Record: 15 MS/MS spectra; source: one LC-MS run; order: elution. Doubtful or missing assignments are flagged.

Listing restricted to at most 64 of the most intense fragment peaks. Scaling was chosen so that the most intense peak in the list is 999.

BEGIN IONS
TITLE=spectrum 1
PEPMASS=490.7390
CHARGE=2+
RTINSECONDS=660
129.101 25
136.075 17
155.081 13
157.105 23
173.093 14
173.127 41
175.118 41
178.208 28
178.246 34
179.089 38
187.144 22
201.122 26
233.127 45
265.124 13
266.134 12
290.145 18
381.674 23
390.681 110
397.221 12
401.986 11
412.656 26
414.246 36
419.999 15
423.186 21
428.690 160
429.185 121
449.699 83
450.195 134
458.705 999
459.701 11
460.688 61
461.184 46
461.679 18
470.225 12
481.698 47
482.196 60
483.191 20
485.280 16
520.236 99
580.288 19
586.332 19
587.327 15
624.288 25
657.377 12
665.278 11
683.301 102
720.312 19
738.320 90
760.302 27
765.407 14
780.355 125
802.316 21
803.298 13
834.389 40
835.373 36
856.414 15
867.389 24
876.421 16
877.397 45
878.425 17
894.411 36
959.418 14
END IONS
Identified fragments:
ion	m/z
y1+	175.12
y2+	290.15
y4+	520.24
y5+	683.30
y6+	780.36
y6++	390.68
y7+	867.39
b2+	201.12
y5-H2O+	665.28
y6-H2O++	381.67
a2+	173.13
imm Y	136.08
Likeliest peptide: ISPYTEDR
P(correct): 0.99

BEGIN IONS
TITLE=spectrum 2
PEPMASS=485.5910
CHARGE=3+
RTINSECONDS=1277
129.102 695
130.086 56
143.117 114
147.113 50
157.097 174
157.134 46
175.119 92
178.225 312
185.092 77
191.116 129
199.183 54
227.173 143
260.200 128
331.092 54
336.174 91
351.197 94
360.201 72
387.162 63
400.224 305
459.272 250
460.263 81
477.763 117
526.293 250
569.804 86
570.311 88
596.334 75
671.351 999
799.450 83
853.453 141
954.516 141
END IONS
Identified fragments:
ion	m/z
y1+	175.12
y4+	360.20
y5+	459.27
y6+	596.33
y9+	853.45
y10+	954.52
y10++	477.76
y11++	526.29
y12++	569.80
a2+	191.12
y12++ 13C	570.31
Likeliest peptide: FAPSPTGSLHVGGAR via the M+1 peak
P(correct): 0.99

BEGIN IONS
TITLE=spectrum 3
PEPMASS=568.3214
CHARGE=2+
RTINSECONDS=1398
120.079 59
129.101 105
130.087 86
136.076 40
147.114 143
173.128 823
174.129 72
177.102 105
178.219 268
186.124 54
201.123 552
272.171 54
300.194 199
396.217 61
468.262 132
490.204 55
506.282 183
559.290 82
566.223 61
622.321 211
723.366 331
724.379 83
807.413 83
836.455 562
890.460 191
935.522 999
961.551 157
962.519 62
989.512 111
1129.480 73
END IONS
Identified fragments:
ion	m/z
y1+	147.11
y5+	622.32
y6+	723.37
y7+	836.46
y8+	935.52
y8++	468.26
b2+	201.12
b3+	300.19
b8+	890.46
b9+	989.51
y1-H2O+	129.10
y1-NH3+	130.09
a2+	173.13
Likeliest peptide: TVVLTPEQVK + a sodium ion in place of a proton (+21.982 Da) (site open)
P(correct): 0.90

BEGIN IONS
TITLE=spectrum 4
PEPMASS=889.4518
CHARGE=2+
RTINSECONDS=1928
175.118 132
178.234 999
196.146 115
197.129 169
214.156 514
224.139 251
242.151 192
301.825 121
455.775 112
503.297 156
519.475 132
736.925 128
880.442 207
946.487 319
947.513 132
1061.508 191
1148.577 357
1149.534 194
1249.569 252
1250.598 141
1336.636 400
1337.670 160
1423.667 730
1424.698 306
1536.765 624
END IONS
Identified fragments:
ion	m/z
y1+	175.12
y4+	503.30
y8+	946.49
y9+	1061.51
y10+	1148.58
y12+	1336.64
y13+	1423.67
y14+	1536.77
b2+	242.15
b2-H2O+	224.14
a2+	214.16
prec-H2O++	880.44
Likeliest peptide: QILSSTSDSNLESQLR
P(correct): 0.99

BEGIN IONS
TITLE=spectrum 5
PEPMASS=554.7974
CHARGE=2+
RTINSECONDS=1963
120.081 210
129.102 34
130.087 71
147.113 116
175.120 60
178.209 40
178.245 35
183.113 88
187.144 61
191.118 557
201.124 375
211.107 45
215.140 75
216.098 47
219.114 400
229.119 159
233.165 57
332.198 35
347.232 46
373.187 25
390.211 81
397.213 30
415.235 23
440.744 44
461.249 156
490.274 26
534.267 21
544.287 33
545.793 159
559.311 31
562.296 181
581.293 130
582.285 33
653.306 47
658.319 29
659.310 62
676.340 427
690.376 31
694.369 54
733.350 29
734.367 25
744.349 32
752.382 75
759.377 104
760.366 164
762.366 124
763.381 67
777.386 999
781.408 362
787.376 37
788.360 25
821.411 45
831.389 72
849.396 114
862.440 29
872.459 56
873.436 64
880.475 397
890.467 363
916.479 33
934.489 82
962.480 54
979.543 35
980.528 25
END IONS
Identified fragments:
ion	m/z
y1+	147.11
y3+	347.23
y5+	581.29
y6+	694.37
y7+	781.41
y8+	880.48
y8++	440.74
y9+	979.54
y9++	490.27
b2+	229.12
b7+	762.37
b8+	849.40
b9+	962.48
y1-H2O+	129.10
y1-NH3+	130.09
b2-H2O+	211.11
b4-H2O+	397.21
b7-H2O+	744.35
b8-H2O+	831.39
a2+	201.12
a7+	734.37
a9+	934.49
prec-H2O++	545.79
Likeliest peptide: EVVSLPDSIK with a sodium ion in place of a proton (+21.982 Da); the site is not settled
P(correct): 0.90

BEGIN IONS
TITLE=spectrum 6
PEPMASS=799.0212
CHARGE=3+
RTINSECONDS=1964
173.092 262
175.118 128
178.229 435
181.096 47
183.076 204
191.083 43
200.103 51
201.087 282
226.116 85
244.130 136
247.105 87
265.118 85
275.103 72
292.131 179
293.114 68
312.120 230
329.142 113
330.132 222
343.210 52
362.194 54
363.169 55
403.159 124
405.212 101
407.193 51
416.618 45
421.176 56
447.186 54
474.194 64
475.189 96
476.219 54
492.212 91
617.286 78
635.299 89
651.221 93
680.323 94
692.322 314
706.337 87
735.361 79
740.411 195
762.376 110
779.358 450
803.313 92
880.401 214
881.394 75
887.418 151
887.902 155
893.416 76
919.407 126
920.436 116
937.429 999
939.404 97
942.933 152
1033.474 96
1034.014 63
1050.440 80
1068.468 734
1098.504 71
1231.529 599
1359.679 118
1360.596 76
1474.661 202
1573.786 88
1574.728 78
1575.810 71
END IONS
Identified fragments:
ion	m/z
y1+	175.12
y3+	405.21
y5+	635.30
y6+	692.32
y7+	779.36
y8+	880.40
y9+	937.43
y10+	1068.47
y11+	1231.53
y12++	680.32
y13+	1474.66
y16++	887.42
b2+	201.09
b3+	330.13
y5-H2O+	617.29
y9-H2O+	919.41
y10-H2O+	1050.44
y17-NH3++	942.93
b2-H2O+	183.08
b3-H2O+	312.12
b4-H2O+	475.19
b7-H2O+	803.31
a2+	173.09
int(QA)	200.10
int(DK)	244.13
int(EY-CO)	265.12
int(EY-H2O)	275.10
int(YQ)	292.13
int(EY)	293.11
int(YQA)	363.17
int(DKY)	407.19
int(EYQ)	421.18
int(AEYQ)	492.21
Likeliest peptide: EAEYQAEVDKYMGTSGTETER via the M+1 peak
P(correct): 0.99

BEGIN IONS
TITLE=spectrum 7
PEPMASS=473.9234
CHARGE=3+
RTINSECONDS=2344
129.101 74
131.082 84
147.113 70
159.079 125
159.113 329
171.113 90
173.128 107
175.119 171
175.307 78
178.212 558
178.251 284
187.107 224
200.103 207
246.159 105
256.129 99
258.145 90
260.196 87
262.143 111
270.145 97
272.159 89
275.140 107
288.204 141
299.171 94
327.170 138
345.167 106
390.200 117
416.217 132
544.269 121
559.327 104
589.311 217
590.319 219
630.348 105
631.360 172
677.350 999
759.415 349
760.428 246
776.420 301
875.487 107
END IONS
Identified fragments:
ion	m/z
y1+	147.11
y2+	262.14
y3+	390.20
y5+	590.32
y6+	677.35
y7+	776.42
y8+	875.49
b2+	159.08
b5+	416.22
b6+	544.27
b4-H2O+	327.17
a2+	131.08
int(SVA)	258.15
int(VAQ)	299.17
Likeliest peptide: ASSVAQVVSSLQDK via the M+1 peak
P(correct): 0.99

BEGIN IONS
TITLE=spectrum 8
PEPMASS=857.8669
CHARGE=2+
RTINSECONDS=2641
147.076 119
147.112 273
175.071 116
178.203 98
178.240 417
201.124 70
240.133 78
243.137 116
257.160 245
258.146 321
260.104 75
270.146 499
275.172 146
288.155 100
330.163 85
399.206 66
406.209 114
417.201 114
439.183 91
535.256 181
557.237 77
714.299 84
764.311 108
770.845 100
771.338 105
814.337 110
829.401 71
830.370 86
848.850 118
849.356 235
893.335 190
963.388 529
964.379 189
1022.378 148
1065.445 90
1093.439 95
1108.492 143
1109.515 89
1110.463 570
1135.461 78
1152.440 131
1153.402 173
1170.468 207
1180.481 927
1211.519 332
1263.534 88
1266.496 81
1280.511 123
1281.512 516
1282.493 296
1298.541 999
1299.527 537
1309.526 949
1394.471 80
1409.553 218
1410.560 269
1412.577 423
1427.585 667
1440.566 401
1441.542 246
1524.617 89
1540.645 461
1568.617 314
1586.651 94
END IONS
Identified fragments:
ion	m/z
y1+	147.11
y2+	275.17
y3+	406.21
y4+	535.26
y8+	963.39
y9+	1110.46
y10+	1211.52
y11+	1298.54
y12+	1427.59
y12++	714.30
y13+	1540.65
y13++	770.85
y14++	814.34
b2+	175.07
b3+	288.16
b4+	417.20
b11+	1180.48
b12+	1309.53
b13+	1440.57
b14+	1568.62
y2-H2O+	257.16
y2-NH3+	258.15
y9-NH3+	1093.44
y11-H2O+	1280.51
y11-NH3+	1281.51
y12-H2O+	1409.55
y12-NH3+	1410.56
b3-H2O+	270.15
a2+	147.08
a13+	1412.58
prec-H2O++	848.85
prec-NH3++	849.36
int(SI)	201.12
Likeliest peptide: SSIESTFGSFDEMQK plus a sodium ion in place of a proton (+21.982 Da), site not determined
P(correct): 0.90

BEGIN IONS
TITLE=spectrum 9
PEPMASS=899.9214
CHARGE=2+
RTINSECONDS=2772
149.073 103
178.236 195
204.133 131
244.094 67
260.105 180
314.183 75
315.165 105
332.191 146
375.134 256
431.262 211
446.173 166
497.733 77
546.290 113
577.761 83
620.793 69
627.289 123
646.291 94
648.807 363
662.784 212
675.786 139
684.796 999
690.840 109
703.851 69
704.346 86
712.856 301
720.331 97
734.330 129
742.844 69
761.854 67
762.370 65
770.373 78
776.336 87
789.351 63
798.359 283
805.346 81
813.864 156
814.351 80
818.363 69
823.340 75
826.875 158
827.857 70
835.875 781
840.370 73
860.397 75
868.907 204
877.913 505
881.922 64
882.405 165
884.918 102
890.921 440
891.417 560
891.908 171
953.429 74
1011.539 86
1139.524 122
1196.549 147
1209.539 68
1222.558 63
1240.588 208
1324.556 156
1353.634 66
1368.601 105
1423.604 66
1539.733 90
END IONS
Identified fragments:
ion	m/z
y2+	204.13
y3+	332.19
y4+	431.26
y9+	953.43
y11+	1139.52
y12+	1240.59
y12++	620.79
y14++	712.86
y15+	1539.73
y15++	770.37
b2+	260.11
b3+	375.13
b4+	446.17
b13+	1368.60
y3-H2O+	314.18
y3-NH3+	315.17
y8-NH3+	823.34
y12-H2O+	1222.56
y14-H2O++	703.85
y14-NH3++	704.35
y15-NH3++	761.85
prec-H2O++	890.92
prec-NH3++	891.42
Likeliest peptide: MQDAITSVINAADVQGK with a calcium ion in place of two protons (+37.947 Da); the site is not settled
P(correct): 0.90

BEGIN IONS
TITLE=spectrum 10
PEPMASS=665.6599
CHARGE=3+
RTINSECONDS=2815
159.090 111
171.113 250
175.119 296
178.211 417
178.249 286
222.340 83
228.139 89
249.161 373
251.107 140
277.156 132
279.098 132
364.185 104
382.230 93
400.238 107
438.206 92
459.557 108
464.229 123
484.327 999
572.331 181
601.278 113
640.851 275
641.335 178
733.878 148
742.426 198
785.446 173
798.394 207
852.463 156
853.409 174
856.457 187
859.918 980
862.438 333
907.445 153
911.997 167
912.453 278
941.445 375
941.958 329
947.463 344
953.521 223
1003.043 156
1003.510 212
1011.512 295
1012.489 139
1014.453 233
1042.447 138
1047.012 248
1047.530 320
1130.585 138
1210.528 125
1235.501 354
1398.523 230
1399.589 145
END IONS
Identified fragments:
ion	m/z
y1+	175.12
y4+	484.33
y6+	785.45
y7+	856.46
y8+	953.52
y15++	859.92
y16++	941.45
b2+	277.16
b3+	364.19
b9+	1042.45
b11+	1210.53
a2+	249.16
a9+	1014.45
imm W	159.09
Likeliest peptide: IYSVNEANEPAWDPVLR with a sodium ion in place of a proton (+21.982 Da); the site is not settled
P(correct): 0.90

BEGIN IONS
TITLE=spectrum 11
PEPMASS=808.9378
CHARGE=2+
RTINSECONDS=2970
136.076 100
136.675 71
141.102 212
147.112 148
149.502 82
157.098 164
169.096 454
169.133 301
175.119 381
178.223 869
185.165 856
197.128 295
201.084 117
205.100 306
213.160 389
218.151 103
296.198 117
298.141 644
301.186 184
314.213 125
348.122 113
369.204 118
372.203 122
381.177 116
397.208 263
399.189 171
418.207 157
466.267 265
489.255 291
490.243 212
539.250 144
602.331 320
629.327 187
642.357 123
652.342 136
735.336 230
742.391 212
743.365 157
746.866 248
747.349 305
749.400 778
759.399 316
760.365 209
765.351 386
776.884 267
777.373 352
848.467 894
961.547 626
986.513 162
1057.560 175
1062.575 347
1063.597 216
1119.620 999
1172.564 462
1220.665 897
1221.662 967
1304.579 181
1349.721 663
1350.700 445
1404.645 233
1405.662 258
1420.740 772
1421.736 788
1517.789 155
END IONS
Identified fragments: no assignments
Likeliest peptide: no confident match

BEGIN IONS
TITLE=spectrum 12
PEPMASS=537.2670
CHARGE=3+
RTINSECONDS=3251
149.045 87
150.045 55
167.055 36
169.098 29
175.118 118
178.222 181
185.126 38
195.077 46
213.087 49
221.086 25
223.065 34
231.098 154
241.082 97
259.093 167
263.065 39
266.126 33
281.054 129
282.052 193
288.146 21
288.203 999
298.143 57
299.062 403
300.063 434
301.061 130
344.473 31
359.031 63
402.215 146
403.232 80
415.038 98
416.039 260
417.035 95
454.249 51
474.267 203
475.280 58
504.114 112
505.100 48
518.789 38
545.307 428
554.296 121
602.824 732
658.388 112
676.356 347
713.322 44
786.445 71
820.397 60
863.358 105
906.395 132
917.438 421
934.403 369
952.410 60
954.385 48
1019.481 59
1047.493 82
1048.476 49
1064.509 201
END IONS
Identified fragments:
ion	m/z
y1+	175.12
y2+	288.20
y3+	403.23
y4+	474.27
y5+	545.31
y6+	658.39
y8+	786.45
y11++	554.30
y12++	602.82
y12+++	402.22
y13++	676.36
b2+	259.09
b9+	952.41
b2-H2O+	241.08
b8-H2O+	863.36
b9-H2O+	934.40
b10-H2O+	1047.49
a2+	231.10
int(PA)	169.10
Likeliest peptide: EEFPAEVGALAADLR + a sodium ion in place of a proton (+21.982 Da) (site open)
P(correct): 0.90

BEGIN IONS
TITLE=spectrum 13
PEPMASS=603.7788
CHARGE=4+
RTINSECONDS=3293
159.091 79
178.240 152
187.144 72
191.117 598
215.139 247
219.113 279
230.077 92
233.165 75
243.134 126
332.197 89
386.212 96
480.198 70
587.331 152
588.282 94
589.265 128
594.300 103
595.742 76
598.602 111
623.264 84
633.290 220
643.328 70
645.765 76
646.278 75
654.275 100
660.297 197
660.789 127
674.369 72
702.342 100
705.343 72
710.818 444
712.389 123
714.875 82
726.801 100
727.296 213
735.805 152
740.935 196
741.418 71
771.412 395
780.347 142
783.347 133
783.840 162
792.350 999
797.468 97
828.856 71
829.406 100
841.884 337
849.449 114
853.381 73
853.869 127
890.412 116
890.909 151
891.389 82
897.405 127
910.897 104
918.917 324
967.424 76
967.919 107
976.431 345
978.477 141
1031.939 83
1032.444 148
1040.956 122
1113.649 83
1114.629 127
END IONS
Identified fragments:
ion	m/z
y12++	660.30
y13++	710.82
y14++	792.35
y15++	841.88
y16++	890.41
y17++	918.92
y18++	976.43
y19++	1040.96
b2+	219.11
b3+	332.20
b6+	633.29
b8+	829.41
y14-H2O++	783.35
y14-NH3++	783.84
y18-H2O++	967.42
y18-NH3++	967.92
y19-H2O++	1031.94
y19-NH3++	1032.44
a2+	191.12
int(LE-CO)	215.14
int(LE)	243.13
y16++ 13C	890.91
Likeliest peptide: AFLEDGPVYTNISGGPHMIENL + a calcium ion in place of two protons (+37.947 Da) (site open)
P(correct): 0.40
Could also be: anything else, probability 0.60

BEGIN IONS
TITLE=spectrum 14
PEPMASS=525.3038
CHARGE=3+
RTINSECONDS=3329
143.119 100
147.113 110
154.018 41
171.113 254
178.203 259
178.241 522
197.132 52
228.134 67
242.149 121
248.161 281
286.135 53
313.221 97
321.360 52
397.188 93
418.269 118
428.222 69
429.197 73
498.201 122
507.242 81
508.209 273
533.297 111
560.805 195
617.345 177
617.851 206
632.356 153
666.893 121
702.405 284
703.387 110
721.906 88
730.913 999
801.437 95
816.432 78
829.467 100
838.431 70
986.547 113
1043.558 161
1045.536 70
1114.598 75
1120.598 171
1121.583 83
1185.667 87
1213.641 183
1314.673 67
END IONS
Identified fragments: no assignments
Likeliest peptide: unassigned

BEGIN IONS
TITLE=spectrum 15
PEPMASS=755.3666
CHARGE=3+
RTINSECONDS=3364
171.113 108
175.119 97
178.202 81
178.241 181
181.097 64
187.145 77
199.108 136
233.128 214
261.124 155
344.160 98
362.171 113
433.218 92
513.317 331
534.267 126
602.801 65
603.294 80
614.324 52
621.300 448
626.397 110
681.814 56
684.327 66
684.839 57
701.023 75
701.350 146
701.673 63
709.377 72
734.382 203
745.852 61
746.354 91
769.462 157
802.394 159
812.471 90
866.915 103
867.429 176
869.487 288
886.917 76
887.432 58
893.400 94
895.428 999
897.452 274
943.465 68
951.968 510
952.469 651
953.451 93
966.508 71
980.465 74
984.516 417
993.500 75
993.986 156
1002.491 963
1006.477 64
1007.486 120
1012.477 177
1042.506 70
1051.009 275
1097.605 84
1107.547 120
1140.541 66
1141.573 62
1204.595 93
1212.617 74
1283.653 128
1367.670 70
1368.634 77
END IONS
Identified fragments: no assignments
Likeliest peptide: unidentified

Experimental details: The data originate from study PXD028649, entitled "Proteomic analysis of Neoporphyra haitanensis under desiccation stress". This sample is of Pyropia haitanensis origin. Sample details: material: thalli; treatment: desiccation to 5% relative water content. Proteolysis was carried out with trypsin. Fragmentation: HCD; instrument: Orbitrap Fusion Lumos.